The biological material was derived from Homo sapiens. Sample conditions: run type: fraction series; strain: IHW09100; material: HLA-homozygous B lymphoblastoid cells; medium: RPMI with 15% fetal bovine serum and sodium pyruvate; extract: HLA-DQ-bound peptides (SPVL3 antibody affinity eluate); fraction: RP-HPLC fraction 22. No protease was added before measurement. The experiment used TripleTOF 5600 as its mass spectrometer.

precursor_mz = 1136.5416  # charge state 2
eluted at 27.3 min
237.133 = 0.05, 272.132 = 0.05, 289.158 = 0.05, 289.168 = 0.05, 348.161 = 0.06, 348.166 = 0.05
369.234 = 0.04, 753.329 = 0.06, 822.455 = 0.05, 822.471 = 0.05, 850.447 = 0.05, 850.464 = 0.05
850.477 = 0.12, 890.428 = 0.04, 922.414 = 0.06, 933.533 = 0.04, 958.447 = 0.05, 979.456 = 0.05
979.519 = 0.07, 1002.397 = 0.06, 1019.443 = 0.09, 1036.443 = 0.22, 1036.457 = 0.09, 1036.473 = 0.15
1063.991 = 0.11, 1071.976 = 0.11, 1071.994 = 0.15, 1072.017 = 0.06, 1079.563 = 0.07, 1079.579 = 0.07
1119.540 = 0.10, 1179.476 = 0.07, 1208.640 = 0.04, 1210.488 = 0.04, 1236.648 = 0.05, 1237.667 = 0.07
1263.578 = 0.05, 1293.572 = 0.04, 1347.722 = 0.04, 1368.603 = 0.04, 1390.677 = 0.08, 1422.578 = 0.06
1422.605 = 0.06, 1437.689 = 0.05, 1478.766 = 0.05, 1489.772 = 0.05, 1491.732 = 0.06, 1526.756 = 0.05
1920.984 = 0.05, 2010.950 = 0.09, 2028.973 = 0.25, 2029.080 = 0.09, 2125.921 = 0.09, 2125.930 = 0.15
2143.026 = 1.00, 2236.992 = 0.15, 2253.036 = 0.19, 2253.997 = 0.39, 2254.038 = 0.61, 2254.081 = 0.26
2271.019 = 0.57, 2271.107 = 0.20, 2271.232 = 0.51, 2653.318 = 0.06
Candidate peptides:
* EPRAPWIEQEGPEYWDRN (90%)
Elemental formula: C102H142N28O32; Calculated monoisotopic mass: 2271.0345 Da; Precursor error: +15.0 ppm; Explained intensity: 32%; Bonds covered: 8 of 17; Source protein: HLA class I histocompatibility antigen, B alpha chain (HLA-B, P01889); Residues: 70-87; Taxon: Homo sapiens; Order not fixed by the main ion series: P2-I7, Q9-E10, Y14-D16, R17-N18
Peak labels:
| m/z | ion |
|---|---|
| 272.132 | y2-NH3 |
| 289.158 | y2 |
| 753.329 | y5 |
| 822.471 | a7 |
| 850.464 | b7 |
| 979.456 | y7 |
| 979.519 | b8 |
| 1019.443 | y8-NH3 |
| 1036.443 | y8 |
| 1071.994 | y17++ |
| 1236.648 | b10 |
| 1237.667 | b10 iso1 |
| 1293.572 | b11 |
| 1390.677 | b12 |
| 1422.605 | y11 |
| 2028.973 | y16-NH3 |
| 2125.930 | y17-NH3 |
| 2143.026 | y17 |